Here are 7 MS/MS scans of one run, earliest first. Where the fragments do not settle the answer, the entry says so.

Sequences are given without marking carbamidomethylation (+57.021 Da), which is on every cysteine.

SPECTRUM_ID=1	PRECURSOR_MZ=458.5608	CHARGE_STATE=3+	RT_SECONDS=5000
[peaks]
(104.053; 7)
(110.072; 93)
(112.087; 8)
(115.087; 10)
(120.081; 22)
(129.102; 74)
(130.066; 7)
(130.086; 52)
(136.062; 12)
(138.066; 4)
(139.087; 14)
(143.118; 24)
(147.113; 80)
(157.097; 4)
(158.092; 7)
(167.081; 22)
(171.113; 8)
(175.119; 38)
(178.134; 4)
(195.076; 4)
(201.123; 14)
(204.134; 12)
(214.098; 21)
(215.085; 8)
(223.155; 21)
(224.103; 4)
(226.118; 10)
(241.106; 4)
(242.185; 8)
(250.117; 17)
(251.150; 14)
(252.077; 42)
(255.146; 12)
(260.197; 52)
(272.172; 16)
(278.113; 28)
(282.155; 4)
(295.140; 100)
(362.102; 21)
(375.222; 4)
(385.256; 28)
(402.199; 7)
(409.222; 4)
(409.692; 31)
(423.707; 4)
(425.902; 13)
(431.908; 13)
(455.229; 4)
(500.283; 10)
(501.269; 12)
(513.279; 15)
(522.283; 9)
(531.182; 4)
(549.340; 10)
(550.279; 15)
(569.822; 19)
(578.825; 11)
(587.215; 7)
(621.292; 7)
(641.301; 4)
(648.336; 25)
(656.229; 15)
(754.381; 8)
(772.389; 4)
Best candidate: HLS[Phospho]RSNVDIPR
Confidence: 0.50
Other contenders: HLSRS[Phospho]NVDIPR, 0.45
Localization is not certain.
Precursor neutral mass: 1372.661 Da
Explained peaks (first sequence): {"110.07": "H immonium", "175.12": "y1", "385.26": "y3", "223.16": "a2", "569.82": "y10-98^2+", "272.17": "y2", "513.28": "y9-98^2+", "251.15": "b2", "425.90": "p-98^3+", "255.15": "y2-17", "500.28": "y4", "112.09": "R-17 immonium", "158.09": "y1-17", "282.16": "b5-98^2+"}

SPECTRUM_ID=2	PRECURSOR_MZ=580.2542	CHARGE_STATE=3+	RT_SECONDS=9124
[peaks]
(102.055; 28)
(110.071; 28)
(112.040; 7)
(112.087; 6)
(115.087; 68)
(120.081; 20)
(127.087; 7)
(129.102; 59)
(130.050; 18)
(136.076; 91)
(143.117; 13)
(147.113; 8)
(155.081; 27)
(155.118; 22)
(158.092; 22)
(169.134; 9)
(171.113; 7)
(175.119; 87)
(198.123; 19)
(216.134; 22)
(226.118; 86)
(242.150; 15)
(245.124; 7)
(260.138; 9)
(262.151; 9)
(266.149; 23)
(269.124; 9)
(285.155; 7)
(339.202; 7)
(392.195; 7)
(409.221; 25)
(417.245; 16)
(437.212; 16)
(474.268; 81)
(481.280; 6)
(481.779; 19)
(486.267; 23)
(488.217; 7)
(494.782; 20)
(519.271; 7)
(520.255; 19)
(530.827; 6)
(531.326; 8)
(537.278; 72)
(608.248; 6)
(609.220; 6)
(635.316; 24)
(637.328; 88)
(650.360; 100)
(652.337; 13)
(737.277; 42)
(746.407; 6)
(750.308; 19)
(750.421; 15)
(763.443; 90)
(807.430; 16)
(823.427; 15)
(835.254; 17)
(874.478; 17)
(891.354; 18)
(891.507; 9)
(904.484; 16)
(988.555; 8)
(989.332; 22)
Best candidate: [Acetyl]-SES[Phospho]GHSQPGLYGIER
Confidence: 0.45
Other contenders: [Acetyl]-SESGHS[Phospho]QPGLYGIER, 0.35; [Acetyl]-S[Phospho]ESGHSQPGLYGIER, 0.15
Localization is not certain.
Precursor neutral mass: 1737.741 Da
Explained peaks (first sequence): {"136.08": "Y immonium", "637.33": "y5", "175.12": "y1", "474.27": "y4", "737.28": "b7-98", "110.07": "H immonium", "102.06": "a1", "158.09": "y1-17", "989.33": "b9", "130.05": "b1", "891.35": "b9-98", "835.25": "b7", "417.25": "y3", "807.43": "y7", "904.48": "y8", "750.42": "y6", "609.22": "b6-98", "112.09": "R-17 immonium"}

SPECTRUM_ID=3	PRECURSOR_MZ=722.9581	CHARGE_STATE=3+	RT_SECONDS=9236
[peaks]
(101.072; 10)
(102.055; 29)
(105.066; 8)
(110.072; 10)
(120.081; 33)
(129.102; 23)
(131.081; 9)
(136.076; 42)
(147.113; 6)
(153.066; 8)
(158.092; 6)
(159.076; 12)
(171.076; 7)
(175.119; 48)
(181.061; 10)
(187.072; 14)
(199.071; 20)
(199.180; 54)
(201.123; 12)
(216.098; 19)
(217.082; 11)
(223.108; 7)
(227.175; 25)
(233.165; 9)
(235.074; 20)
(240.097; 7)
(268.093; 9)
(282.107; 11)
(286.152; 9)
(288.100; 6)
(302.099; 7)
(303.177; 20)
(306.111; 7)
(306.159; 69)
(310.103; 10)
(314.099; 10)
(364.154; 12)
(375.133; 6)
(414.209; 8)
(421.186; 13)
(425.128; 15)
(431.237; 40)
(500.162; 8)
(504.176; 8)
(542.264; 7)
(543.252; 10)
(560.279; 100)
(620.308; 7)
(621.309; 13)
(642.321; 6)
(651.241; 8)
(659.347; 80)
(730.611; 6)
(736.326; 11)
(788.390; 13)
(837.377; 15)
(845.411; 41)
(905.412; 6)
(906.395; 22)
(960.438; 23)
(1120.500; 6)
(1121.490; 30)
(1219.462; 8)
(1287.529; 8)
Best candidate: ASM[Oxidation]SEFLES[Phospho]EDGEVEQQR
Confidence: 0.70
Other contenders: ASM[Oxidation]S[Phospho]EFLESEDGEVEQQR, 0.25
Localization is not certain.
Precursor neutral mass: 2165.852 Da
Explained peaks (first sequence): {"560.28": "y4", "659.35": "y5", "175.12": "y1", "845.41": "y7", "431.24": "y3", "120.08": "F immonium", "102.06": "E immonium", "960.44": "y8", "235.07": "SM[Oxidation] internal", "303.18": "y2", "199.07": "SE-18 internal", "187.07": "GE internal", "788.39": "y6", "159.08": "b2", "217.08": "SE internal", "101.07": "Q immonium", "543.25": "y4-17", "286.15": "y2-17", "131.08": "a2", "651.24": "b6-18", "414.21": "y3-17", "504.18": "b5-18", "306.11": "b3", "302.10": "EDG internal", "542.26": "y4-18", "288.10": "b3-18", "375.13": "b4-18", "642.32": "y5-17", "158.09": "y1-17"}

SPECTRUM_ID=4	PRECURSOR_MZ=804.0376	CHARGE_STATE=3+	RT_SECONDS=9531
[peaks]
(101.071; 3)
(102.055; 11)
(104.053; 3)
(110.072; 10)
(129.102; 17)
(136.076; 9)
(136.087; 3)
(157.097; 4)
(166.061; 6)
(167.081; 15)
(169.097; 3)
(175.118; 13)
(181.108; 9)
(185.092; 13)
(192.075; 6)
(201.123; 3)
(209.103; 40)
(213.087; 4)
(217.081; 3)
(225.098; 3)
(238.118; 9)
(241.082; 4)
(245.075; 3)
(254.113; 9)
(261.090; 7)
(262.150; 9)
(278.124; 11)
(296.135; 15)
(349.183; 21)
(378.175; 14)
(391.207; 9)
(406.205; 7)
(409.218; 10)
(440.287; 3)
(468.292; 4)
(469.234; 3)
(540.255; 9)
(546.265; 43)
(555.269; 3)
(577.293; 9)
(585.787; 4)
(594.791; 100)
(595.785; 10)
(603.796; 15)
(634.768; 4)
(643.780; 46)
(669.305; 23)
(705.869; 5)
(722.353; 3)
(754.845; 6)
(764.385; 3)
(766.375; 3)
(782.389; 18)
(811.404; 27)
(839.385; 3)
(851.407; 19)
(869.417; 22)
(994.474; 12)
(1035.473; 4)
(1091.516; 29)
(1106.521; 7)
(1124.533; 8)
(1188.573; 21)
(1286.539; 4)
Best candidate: AHSLMELSPSAPPGGS[Phospho]PHLDSSR
Confidence: 0.99
Theoretical neutral mass: 2409.0784 Da
Error: +5.2 ppm
Precursor neutral mass: 2409.091 Da
Explained peaks: {"594.79": "y12-98^2+", "643.78": "y12^2+", "546.27": "y11-98^2+", "209.10": "b2", "1091.52": "y11-98", "811.40": "y7", "669.31": "b6", "869.42": "b8", "1188.57": "y12-98", "349.18": "y3", "851.41": "b8-18", "782.39": "b7", "296.14": "b3", "167.08": "SP-18 internal", "185.09": "SP internal", "175.12": "y1", "994.47": "y10-98", "102.06": "E immonium", "278.12": "b3-18", "110.07": "H immonium", "409.22": "b4", "181.11": "a2", "262.15": "y2", "391.21": "b4-18", "577.29": "y5", "540.26": "b5", "1124.53": "b11", "406.21": "y7^2+", "1106.52": "b11-18", "261.09": "ME internal", "1286.54": "y12", "157.10": "SP-28 internal", "634.77": "y12-18^2+", "722.35": "y15-98^2+", "469.23": "y9-98^2+", "764.39": "b7-18", "169.10": "AP internal", "104.05": "M immonium", "225.10": "HS internal", "201.12": "SL internal"}

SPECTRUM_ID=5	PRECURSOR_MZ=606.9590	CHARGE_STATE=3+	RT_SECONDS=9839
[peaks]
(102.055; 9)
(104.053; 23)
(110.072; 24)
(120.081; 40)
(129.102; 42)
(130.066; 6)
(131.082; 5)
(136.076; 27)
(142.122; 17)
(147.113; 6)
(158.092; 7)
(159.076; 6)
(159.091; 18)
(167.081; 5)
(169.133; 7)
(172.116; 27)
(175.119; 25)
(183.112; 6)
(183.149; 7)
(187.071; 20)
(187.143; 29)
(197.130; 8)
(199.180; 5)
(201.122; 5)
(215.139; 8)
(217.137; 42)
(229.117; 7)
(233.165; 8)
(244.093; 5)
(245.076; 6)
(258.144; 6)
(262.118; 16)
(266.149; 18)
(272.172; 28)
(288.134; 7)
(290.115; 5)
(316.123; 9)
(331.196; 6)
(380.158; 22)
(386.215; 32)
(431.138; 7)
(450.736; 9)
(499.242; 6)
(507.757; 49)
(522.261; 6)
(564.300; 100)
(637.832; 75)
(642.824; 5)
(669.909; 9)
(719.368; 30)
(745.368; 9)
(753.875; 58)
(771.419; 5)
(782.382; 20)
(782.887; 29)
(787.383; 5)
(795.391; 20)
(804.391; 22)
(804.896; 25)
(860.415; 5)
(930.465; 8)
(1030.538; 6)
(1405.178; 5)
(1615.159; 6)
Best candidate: ITS[Phospho]YFLNEGSQARPR
Confidence: 0.99
Theoretical neutral mass: 1817.8462 Da
Error: +4.9 ppm
Precursor neutral mass: 1817.855 Da
Explained peaks: {"564.30": "y10^2+", "637.83": "y11^2+", "753.88": "y13-98^2+", "507.76": "y9^2+", "120.08": "F immonium", "386.22": "y7^2+", "719.37": "y12^2+", "187.14": "a2", "272.17": "y2", "136.08": "Y immonium", "175.12": "y1", "187.07": "EG internal", "450.74": "y8^2+", "102.06": "E immonium", "215.14": "b2", "197.13": "b2-18", "158.09": "y1-17", "499.24": "y9-17^2+", "159.08": "EG-28 internal", "244.09": "NE internal", "771.42": "y7"}

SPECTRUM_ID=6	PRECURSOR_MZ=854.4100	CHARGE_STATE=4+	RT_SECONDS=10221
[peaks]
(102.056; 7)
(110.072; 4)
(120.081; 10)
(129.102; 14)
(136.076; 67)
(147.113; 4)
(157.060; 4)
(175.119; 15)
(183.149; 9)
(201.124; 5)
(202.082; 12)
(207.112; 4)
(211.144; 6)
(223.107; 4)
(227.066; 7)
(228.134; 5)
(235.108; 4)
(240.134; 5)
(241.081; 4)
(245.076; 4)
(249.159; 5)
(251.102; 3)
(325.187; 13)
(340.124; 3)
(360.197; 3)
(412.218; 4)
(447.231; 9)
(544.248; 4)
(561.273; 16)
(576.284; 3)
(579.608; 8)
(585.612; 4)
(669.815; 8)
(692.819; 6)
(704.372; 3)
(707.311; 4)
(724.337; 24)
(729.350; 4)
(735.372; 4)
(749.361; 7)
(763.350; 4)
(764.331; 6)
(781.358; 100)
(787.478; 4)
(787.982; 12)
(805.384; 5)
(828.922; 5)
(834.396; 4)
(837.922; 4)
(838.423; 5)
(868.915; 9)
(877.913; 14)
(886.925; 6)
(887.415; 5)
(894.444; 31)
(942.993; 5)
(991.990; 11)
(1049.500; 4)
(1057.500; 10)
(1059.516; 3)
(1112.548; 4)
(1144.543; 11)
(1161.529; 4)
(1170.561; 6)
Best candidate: YAANRKS[Phospho]TGQLNLSTSPINSSSYLGYNSNAR
Confidence: 0.65
Other contenders: YAANRKST[Phospho]GQLNLSTSPINSSSYLGYNSNAR, 0.30
Localization is not certain.
Precursor neutral mass: 3413.611 Da
Explained peaks (first sequence): {"781.36": "y7", "136.08": "Y immonium", "894.44": "y8", "724.34": "y6", "561.27": "y5", "175.12": "y1", "877.91": "b16-18^2+", "325.19": "PIN internal", "202.08": "NS internal", "991.99": "b18^2+", "1144.54": "y10", "1057.50": "y9", "183.15": "PI-28 internal", "447.23": "y4", "749.36": "b13^2+", "764.33": "y7-17", "1170.56": "b22-18^2+", "886.93": "b16^2+", "211.14": "PI internal", "692.82": "b12^2+", "201.12": "LS internal", "838.42": "b16-98^2+ iso1", "228.13": "LN internal", "942.99": "b18-98^2+", "412.22": "SPIN internal", "834.40": "b15-18^2+", "235.11": "b2", "763.35": "y7-18", "223.11": "SY-28 internal", "544.25": "y5-17", "207.11": "a2", "837.92": "b16-98^2+", "707.31": "y6-17", "704.37": "b6", "576.28": "b5", "360.20": "y3", "251.10": "SY internal", "1059.52": "b10-98"}

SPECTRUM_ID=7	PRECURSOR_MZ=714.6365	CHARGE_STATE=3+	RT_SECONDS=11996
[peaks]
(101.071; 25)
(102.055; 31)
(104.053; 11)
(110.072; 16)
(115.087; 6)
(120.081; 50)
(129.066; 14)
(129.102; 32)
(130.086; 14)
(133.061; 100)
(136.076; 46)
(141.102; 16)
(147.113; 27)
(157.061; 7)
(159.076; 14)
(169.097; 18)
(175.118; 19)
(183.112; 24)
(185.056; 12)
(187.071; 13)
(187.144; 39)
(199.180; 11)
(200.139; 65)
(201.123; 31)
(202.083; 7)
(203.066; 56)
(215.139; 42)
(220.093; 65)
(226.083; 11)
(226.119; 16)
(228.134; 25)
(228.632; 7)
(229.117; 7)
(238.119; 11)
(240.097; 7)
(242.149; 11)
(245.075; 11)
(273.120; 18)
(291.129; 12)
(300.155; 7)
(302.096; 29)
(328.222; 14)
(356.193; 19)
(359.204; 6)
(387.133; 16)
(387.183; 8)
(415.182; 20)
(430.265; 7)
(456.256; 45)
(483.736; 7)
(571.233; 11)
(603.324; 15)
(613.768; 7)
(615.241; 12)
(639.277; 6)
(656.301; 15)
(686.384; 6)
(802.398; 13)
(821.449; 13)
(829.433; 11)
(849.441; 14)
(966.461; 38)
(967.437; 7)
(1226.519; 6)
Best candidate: NLQDGQIS[Phospho]DTGDLGEDIASN
Confidence: 0.65
Other contenders: NLQDGQISDT[Phospho]GDLGEDIASN, 0.20
Localization is not certain.
Precursor neutral mass: 2140.888 Da
Explained peaks (first sequence): {"133.06": "y1", "220.09": "y2", "200.14": "a2", "203.07": "y2-17", "102.06": "E immonium", "302.10": "GED internal", "228.13": "b2", "101.07": "Q immonium", "415.18": "DLGE internal", "356.19": "b3", "273.12": "y3-18", "656.30": "b6", "291.13": "y3", "387.18": "y4-17", "202.08": "y2-18", "300.16": "LGE internal", "639.28": "b6-17", "1226.52": "b12-98"}

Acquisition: Source species: Homo sapiens. Recorded for this sample: health: multiple myeloma; strain: AMO-1; extract: phosphopeptide enrichment (Fe3+-IMAC). Digest: trypsin. The instrument was Q Exactive Plus, and the fragmentation method was HCD.